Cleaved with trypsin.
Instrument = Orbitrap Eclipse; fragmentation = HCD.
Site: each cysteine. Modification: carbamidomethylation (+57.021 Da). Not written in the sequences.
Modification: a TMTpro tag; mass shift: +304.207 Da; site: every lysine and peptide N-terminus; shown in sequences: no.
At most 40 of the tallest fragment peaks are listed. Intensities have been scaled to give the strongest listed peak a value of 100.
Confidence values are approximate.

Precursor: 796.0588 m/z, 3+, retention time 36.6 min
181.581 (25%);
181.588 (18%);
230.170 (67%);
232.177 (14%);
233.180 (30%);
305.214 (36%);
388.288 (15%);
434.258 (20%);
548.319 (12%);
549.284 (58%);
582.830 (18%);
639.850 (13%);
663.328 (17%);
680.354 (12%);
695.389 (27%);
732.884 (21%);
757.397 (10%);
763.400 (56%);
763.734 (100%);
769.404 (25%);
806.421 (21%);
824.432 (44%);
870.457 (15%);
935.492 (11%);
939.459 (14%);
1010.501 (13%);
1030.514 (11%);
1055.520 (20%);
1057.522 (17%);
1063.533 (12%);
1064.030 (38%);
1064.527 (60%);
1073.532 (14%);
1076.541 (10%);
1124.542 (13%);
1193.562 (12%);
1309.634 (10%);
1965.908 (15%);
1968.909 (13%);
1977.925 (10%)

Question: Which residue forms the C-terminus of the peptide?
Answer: Residue: aspartate (D).

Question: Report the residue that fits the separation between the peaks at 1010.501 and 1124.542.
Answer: Measured gap 114.041 versus residue mass 114.043: a match to asparagine (N).

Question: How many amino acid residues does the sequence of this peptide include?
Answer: The peptide has 12 residues.

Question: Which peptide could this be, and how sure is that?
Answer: EDNKS(ph)NADEKED (near certain)

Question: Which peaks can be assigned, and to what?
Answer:
m/z 695.389: y3
m/z 824.432: y4
m/z 939.459: y5
m/z 1010.501: y6
m/z 1124.542: y7
m/z 434.258: b1
m/z 549.284: b2
m/z 663.328: b3
m/z 548.319: b4++
m/z 806.421: y4-H2O
m/z 1193.562: y8-H3PO4
m/z 870.457: y10-H3PO4++
m/z 582.830: b5-H3PO4++
m/z 639.850: b6-H3PO4++
m/z 732.884: b8-H3PO4++
m/z 763.400: p-H3PO4+++
m/z 305.214: cleaved tag
m/z 763.734: p-H3PO4+++ 13C

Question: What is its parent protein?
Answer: Splicing factor U2AF small subunit, putative (PF3D7_1119300, Q8IIH4), residues 283 to 294.

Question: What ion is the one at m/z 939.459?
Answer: The ion at m/z 939.459 is y5, corresponding to the last 5 residues (DEKED), charge 1+.

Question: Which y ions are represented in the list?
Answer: y3, y4, y5, y6 and y7.

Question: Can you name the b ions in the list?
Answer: b1, b2, b3 and b4.